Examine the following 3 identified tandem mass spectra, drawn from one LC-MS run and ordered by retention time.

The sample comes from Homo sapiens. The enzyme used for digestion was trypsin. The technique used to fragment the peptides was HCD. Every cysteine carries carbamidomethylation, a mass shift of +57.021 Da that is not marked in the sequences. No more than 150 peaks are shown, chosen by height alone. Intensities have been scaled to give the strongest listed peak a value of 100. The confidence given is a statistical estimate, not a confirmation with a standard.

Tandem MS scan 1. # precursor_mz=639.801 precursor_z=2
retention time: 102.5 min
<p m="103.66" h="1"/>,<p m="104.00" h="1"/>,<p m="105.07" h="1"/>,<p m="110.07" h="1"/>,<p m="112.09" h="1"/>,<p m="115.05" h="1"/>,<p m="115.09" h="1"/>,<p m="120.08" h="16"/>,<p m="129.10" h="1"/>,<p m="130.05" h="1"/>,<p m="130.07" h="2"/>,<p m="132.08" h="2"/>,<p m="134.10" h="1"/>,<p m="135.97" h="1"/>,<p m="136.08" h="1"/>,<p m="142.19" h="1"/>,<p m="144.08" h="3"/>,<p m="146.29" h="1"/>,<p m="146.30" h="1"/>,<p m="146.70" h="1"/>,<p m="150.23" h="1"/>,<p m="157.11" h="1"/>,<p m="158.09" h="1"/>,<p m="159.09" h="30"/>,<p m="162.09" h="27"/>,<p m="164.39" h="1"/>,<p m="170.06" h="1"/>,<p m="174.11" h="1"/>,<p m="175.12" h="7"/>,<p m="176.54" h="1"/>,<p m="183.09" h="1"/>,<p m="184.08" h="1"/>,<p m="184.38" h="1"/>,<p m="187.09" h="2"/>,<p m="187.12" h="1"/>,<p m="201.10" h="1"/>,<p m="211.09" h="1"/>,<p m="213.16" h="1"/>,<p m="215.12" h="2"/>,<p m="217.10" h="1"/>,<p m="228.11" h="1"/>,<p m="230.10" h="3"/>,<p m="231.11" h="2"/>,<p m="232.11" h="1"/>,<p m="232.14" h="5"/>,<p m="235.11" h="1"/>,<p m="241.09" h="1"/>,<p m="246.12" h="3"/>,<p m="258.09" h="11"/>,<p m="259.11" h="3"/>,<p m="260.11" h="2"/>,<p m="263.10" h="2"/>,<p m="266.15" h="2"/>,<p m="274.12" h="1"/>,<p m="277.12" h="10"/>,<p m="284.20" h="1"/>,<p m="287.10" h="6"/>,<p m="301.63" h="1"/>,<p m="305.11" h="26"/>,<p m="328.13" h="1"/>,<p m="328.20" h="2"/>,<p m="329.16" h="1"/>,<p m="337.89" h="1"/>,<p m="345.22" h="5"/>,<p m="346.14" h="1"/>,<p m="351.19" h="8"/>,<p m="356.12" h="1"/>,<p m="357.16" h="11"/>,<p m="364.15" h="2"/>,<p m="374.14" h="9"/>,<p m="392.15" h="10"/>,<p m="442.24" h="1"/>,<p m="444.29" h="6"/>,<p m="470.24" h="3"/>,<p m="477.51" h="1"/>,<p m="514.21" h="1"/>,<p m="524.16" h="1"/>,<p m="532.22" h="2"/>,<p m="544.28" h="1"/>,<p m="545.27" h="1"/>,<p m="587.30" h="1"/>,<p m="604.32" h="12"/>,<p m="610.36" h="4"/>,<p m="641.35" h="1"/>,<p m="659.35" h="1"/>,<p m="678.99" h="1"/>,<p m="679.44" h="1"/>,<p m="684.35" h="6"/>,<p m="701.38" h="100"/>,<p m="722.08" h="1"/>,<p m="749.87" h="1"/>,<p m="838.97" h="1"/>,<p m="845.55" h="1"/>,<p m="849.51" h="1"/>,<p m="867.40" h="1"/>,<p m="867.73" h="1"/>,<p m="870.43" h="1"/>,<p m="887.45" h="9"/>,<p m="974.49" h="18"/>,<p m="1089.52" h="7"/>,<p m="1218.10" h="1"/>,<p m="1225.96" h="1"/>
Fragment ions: 175.12 -> y(1) +R, 232.14 -> y(2) +G, 345.22 -> y(3) +L, 444.29 -> y(4) +V, 604.32 -> y(5) +C, 701.38 -> y(6) +P, 351.19 -> y(6)++, 887.45 -> y(7) +W, 974.49 -> y(8) +S, 1089.52 -> y(9) +D, 305.11 -> b(2) +(ac)-FD, 392.15 -> b(3) +S, 158.09 -> y(1)-NH3, 215.12 -> y(2)-NH3, 328.20 -> y(3)-NH3, 587.30 -> y(5)-NH3, 684.35 -> y(6)-NH3, 870.43 -> y(7)-NH3, 287.10 -> b(2)-H2O, 374.14 -> b(3)-H2O, 162.09 -> a(1), 277.12 -> a(2), 364.15 -> a(3), 230.10 -> PC-CO internal, 232.11 -> CV-CO internal, 246.12 -> SW-CO internal, 258.09 -> PC internal, 260.11 -> CV internal, 274.12 -> SW internal, 357.16 -> PCV internal, 470.24 -> PCVL internal, 112.09 -> imm(R-NH3), 120.08 -> imm(F), 159.09 -> imm(W)
Best hit: (ac)-FDSWPCVLGR
Reliability: near certain
Close rivals: n/a
Taxon: Homo sapiens; Residues the ladder does not order: none

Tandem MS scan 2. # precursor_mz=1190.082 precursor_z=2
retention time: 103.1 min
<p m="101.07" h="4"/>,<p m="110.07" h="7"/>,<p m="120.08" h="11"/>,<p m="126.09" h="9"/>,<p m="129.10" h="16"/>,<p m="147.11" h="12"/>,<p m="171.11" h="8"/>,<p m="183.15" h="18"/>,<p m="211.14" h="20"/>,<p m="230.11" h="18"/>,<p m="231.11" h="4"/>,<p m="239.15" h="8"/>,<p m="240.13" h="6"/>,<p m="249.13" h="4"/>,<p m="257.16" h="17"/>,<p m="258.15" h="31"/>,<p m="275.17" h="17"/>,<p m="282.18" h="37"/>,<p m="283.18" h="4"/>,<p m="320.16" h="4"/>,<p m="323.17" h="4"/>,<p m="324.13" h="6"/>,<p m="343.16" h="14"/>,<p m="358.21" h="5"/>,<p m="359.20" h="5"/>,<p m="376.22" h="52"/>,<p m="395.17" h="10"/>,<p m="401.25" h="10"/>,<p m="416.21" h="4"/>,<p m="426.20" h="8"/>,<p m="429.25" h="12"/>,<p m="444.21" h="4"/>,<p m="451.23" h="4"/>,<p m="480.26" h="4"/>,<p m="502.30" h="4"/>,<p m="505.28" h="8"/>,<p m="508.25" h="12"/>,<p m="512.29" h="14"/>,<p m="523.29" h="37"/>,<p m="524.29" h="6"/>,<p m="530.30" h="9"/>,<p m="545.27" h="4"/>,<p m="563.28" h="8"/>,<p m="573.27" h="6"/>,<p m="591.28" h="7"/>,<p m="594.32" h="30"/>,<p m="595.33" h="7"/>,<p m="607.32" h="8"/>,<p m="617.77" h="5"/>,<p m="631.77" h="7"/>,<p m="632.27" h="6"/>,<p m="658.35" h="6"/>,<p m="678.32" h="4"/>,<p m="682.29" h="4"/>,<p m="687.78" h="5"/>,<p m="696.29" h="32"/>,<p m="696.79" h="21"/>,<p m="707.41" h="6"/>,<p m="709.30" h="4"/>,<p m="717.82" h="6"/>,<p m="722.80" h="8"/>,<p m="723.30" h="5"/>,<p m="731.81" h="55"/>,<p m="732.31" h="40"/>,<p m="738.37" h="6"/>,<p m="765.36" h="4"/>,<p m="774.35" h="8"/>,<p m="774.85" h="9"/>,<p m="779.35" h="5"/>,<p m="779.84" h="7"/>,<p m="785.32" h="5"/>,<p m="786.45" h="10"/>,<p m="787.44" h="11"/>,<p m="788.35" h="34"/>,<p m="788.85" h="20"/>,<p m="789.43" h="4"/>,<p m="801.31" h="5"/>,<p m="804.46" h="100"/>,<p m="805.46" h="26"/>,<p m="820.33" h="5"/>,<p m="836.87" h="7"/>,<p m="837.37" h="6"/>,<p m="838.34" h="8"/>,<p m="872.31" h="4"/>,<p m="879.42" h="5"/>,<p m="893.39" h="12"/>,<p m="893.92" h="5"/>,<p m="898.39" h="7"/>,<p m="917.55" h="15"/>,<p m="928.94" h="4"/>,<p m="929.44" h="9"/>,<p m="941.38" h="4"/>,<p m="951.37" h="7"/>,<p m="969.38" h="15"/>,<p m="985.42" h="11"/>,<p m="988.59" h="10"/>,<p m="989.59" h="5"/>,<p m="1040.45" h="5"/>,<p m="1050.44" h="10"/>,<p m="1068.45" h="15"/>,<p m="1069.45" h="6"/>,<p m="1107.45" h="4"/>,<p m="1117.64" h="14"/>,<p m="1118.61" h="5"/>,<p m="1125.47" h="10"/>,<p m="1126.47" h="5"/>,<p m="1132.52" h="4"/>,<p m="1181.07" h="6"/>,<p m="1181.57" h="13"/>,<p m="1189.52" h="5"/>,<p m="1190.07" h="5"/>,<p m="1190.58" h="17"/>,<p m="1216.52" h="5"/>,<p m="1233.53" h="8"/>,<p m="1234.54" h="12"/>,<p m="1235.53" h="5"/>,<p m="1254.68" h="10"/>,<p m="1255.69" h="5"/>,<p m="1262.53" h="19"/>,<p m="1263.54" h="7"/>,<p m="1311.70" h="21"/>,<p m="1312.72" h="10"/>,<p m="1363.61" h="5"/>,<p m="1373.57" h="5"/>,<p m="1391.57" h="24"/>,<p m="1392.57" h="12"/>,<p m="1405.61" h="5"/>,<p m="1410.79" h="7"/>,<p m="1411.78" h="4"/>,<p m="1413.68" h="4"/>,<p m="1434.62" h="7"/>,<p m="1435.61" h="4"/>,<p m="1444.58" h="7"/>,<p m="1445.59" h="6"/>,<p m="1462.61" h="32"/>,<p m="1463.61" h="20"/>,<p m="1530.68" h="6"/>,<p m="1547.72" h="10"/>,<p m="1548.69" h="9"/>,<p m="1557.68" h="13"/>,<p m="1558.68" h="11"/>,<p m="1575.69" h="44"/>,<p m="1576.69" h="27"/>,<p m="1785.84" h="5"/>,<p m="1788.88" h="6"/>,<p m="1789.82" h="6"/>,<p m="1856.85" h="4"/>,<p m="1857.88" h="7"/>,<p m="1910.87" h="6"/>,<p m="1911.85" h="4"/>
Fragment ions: 147.11 -> y(1) +K, 275.17 -> y(2) +Q, 376.22 -> y(3) +T, 523.29 -> y(4) +F, 594.32 -> y(5) +A, 707.41 -> y(6) +L, 804.46 -> y(7) +P, 917.55 -> y(8) +L, 988.59 -> y(9) +A, 1117.64 -> y(10) +E, 1254.68 -> y(11) +H, 1311.70 -> y(12) +G, 1410.79 -> y(13) +V, 1788.88 -> y(16) +SCM, 171.11 -> b(1) +(ac)-K, 343.16 -> b(3) +GD, 444.21 -> b(4) +T, 591.28 -> b(5) +F, 678.32 -> b(6) +S, 838.34 -> b(7) +C, 969.38 -> b(8) +M, 1068.45 -> b(9) +V, 1125.47 -> b(10) +G, 1262.53 -> b(11) +H, 631.77 -> b(11)++, 1391.57 -> b(12) +E, 696.29 -> b(12)++, 1462.61 -> b(13) +A, 731.81 -> b(13)++, 1575.69 -> b(14) +L, 788.35 -> b(14)++, 836.87 -> b(15)++ +P, 1785.84 -> b(16) +L, 1856.85 -> b(17) +A, 928.94 -> b(17)++, 129.10 -> y(1)-H2O, 257.16 -> y(2)-H2O, 258.15 -> y(2)-NH3, 358.21 -> y(3)-H2O, 505.28 -> y(4)-H2O, 786.45 -> y(7)-H2O, 787.44 -> y(7)-NH3, 426.20 -> b(4)-H2O, 573.27 -> b(5)-H2O, 820.33 -> b(7)-H2O, 951.37 -> b(8)-H2O, 1050.44 -> b(9)-H2O, 1107.45 -> b(10)-H2O, 1373.57 -> b(12)-H2O, 687.78 -> b(12)-NH3++, 722.80 -> b(13)-H2O++, 1557.68 -> b(14)-H2O, 779.35 -> b(14)-H2O++, 779.84 -> b(14)-NH3++, 416.21 -> a(4), 563.28 -> a(5), 941.38 -> a(8), 1040.45 -> a(9), 1234.54 -> a(11), 1434.62 -> a(13), 1181.07 -> precursor-H2O++, 1181.57 -> precursor-NH3++, 1190.07 -> precursor++, 183.15 -> LP-CO internal, 211.14 -> LP internal, 230.11 -> TQ internal, 231.11 -> TF-H2O internal, 249.13 -> TF internal, 282.18 -> ALP internal, 320.16 -> AFT internal, 324.13 -> GHE internal, 395.17 -> GHEA internal, 429.25 -> PLAF internal, 451.23 -> HEAL internal, 530.30 -> PLAFT internal, 658.35 -> PLAFTQ internal, 101.07 -> imm(Q), 110.07 -> imm(H), 120.08 -> imm(F), 283.18 -> ALP internal M+1, 524.29 -> y(4) M+1, 595.33 -> y(5) M+1, 632.27 -> b(11)++ M+1, 696.79 -> b(12)++ M+1, 723.30 -> b(13)-H2O++ M+1, 732.31 -> b(13)++ M+1, 788.85 -> b(14)++ M+1, 805.46 -> y(7) M+1, 837.37 -> b(15)++ M+1, 929.44 -> b(17)++ M+1, 989.59 -> y(9) M+1, 1069.45 -> b(9) M+1, 1126.47 -> b(10) M+1, 1255.69 -> y(11) M+1, 1263.54 -> b(11) M+1, 1392.57 -> b(12) M+1, 1411.78 -> y(13) M+1, 1463.61 -> b(13) M+1, 1558.68 -> b(14)-H2O M+1, 1576.69 -> b(14) M+1
Best hit: (ac)-KGDTFSCMVGHEALPLAFTQK
Reliability: near certain
Close rivals: n/a
Taxon: Homo sapiens; Residues the ladder does not order: G2-D3

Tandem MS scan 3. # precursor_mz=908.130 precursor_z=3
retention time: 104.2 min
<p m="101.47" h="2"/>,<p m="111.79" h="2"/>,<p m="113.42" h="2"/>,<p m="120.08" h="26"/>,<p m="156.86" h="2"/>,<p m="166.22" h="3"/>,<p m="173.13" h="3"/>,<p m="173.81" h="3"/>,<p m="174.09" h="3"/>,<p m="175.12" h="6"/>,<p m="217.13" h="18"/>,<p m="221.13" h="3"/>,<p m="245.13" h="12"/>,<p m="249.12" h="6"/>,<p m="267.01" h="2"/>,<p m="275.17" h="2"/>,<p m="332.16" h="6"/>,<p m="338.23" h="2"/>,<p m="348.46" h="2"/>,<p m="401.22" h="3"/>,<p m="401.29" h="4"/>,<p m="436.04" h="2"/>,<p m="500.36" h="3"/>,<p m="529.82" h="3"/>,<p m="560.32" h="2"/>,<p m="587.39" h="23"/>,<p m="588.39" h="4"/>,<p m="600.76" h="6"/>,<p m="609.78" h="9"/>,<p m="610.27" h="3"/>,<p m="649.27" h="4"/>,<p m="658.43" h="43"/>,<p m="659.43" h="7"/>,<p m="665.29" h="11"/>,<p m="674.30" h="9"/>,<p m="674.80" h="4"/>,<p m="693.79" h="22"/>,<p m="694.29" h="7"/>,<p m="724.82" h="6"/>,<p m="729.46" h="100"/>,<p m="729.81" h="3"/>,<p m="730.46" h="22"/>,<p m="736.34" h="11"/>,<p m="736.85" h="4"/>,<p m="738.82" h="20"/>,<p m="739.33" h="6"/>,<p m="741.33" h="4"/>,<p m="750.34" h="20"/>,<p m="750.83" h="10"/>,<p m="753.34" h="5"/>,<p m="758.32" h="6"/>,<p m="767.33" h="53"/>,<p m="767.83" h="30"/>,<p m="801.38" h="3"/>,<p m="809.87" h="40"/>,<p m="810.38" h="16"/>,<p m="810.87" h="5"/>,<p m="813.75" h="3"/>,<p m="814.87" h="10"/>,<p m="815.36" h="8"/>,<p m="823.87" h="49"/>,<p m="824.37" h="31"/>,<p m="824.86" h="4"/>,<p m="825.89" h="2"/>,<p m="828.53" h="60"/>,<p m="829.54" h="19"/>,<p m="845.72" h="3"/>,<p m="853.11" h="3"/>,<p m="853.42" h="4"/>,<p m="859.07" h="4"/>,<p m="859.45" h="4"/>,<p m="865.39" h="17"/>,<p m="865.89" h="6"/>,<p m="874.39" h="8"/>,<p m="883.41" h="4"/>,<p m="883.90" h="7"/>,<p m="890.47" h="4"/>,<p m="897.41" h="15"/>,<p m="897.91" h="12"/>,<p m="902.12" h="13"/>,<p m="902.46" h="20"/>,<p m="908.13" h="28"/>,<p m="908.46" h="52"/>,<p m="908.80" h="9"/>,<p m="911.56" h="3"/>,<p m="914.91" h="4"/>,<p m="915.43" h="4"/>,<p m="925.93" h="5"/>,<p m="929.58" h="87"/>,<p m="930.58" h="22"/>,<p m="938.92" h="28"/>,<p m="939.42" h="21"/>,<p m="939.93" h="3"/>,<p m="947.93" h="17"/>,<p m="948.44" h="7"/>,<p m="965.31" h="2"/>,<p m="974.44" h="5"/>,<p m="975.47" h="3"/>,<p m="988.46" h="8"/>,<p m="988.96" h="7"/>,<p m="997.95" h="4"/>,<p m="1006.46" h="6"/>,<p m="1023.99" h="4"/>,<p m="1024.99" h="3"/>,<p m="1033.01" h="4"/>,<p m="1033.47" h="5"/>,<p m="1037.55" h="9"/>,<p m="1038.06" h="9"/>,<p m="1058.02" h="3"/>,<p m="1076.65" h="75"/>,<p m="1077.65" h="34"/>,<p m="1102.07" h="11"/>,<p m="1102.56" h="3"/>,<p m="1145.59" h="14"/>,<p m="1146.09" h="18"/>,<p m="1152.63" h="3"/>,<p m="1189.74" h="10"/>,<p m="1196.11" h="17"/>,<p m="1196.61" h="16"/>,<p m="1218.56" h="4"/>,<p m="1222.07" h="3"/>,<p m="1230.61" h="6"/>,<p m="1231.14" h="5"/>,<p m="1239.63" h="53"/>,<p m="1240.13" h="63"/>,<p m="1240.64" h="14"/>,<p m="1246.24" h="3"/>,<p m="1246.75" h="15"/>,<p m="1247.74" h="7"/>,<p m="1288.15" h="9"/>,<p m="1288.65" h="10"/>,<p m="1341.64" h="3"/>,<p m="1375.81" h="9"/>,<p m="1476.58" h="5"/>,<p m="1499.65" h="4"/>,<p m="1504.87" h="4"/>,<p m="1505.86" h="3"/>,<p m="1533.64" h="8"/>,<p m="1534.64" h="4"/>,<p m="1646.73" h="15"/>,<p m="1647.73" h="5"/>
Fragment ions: 175.12 -> y(1) +R, 401.29 -> y(3) +II, 500.36 -> y(4) +V, 587.39 -> y(5) +S, 658.43 -> y(6) +A, 729.46 -> y(7) +A, 828.53 -> y(8) +V, 929.58 -> y(9) +T, 1076.65 -> y(10) +F, 1189.74 -> y(11) +L, 1246.75 -> y(12) +G, 1375.81 -> y(13) +E, 1037.55 -> y(19)++, 1102.07 -> y(20)++ +E, 1145.59 -> y(21)++ +S, 1196.11 -> y(22)++ +T, 1239.63 -> y(23)++ +S, 1288.15 -> y(24)++ +P, 245.13 -> b(2) +FP, 332.16 -> b(3) +S, 1006.46 -> b(9), 609.78 -> b(11)++ +PD, 674.30 -> b(12)++ +E, 738.82 -> b(13)++ +E, 1533.64 -> b(14) +G, 767.33 -> b(14)++, 1646.73 -> b(15) +L, 823.87 -> b(15)++, 897.41 -> b(16)++ +F, 947.93 -> b(17)++ +T, 911.56 -> y(9)-H2O, 529.82 -> y(10)-H2O++, 600.76 -> b(11)-H2O++, 665.29 -> b(12)-H2O++, 729.81 -> b(13)-H2O++, 758.32 -> b(14)-H2O++, 814.87 -> b(15)-H2O++, 815.36 -> b(15)-NH3++, 938.92 -> b(17)-H2O++, 1023.99 -> b(19)-H2O++, 217.13 -> a(2), 902.12 -> precursor-H2O+++, 908.13 -> precursor+++, 221.13 -> FT-CO internal, 249.12 -> FT internal, 120.08 -> imm(F), 588.39 -> y(5) M+1, 659.43 -> y(6) M+1, 674.80 -> b(12)++ M+1, 730.46 -> y(7) M+1, 739.33 -> b(13)++ M+1, 767.83 -> b(14)++ M+1, 824.37 -> b(15)++ M+1, 829.54 -> y(8) M+1, 897.91 -> b(16)++ M+1, 902.46 -> precursor-H2O+++ M+1, 908.46 -> precursor+++ M+1, 908.80 -> precursor+++ M+2, 930.58 -> y(9) M+1, 939.42 -> b(17)-H2O++ M+1, 939.93 -> b(17)-H2O++ M+2, 948.44 -> b(17)++ M+1, 1038.06 -> y(19)++ M+1, 1077.65 -> y(10) M+1, 1146.09 -> y(21)++ M+1, 1196.61 -> y(22)++ M+1, 1240.13 -> y(23)++ M+1, 1288.65 -> y(24)++ M+1, 1534.64 -> b(14) M+1, 1647.73 -> b(15) M+1
Best hit: FPSTSESRNPDEEGLFTVAASVIIR
Reliability: near certain
Close rivals: n/a
Taxon: Homo sapiens; Residues the ladder does not order: S7-N9, P10-D11